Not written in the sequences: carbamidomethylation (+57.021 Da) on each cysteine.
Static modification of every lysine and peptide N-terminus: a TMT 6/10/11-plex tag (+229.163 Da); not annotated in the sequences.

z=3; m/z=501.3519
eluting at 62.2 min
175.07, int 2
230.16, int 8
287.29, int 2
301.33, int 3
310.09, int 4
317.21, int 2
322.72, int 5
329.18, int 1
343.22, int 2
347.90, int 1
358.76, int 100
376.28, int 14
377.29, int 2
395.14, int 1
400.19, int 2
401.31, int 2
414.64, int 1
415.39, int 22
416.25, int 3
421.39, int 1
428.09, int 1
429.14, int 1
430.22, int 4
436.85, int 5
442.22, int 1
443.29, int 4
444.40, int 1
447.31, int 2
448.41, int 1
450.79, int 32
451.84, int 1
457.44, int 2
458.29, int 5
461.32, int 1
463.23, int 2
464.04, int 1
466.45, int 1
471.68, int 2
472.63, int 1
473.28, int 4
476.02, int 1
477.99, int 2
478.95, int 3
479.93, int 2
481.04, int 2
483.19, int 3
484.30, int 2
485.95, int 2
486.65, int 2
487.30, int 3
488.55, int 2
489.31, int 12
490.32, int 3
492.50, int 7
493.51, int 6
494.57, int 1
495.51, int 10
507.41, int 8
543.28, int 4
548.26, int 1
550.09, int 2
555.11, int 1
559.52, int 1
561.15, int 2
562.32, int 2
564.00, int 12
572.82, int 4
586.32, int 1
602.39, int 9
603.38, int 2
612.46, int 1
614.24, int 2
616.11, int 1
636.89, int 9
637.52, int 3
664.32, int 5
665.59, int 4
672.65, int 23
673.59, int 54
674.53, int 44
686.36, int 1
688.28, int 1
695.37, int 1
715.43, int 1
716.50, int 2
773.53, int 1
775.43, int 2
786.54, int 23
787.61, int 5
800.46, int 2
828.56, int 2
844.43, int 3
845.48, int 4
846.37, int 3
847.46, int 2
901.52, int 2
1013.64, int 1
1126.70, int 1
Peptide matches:
1. EKIALLK [tentative]
2. EKAIILK [doubtful]
Different peptides fit this precursor.
Measured neutral mass: 1501.034 Da
Explained peaks (top candidate): b2^2+ = 358.76 | y4 = 673.59 | b4^2+ = 450.79 | y5 = 786.54 | b3^2+ = 415.39 | y1 = 376.28 | y2 = 489.31 | b6^2+ = 564.00 | prec-H2O^3+ = 495.51 | y3 = 602.39 | b5^2+ = 507.41 | y5 isotope = 787.61 | y2 isotope = 490.32 | y1 isotope = 377.29 | y3 isotope = 603.38

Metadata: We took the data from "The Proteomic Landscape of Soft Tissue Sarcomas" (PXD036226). Source organism: Homo sapiens. Experimental condition: material: formalin-fixed paraffin-embedded tumour tissue; clinical group: soft tissue sarcoma; mixed: 10 sarcoma patient samples plus pooled reference; fraction: high-pH fraction 04. The protease here was trypsin. The fragmentation method was CID, and the measurements were made on Orbitrap Fusion Lumos. Fragment m/z values are accurate only to about 0.5.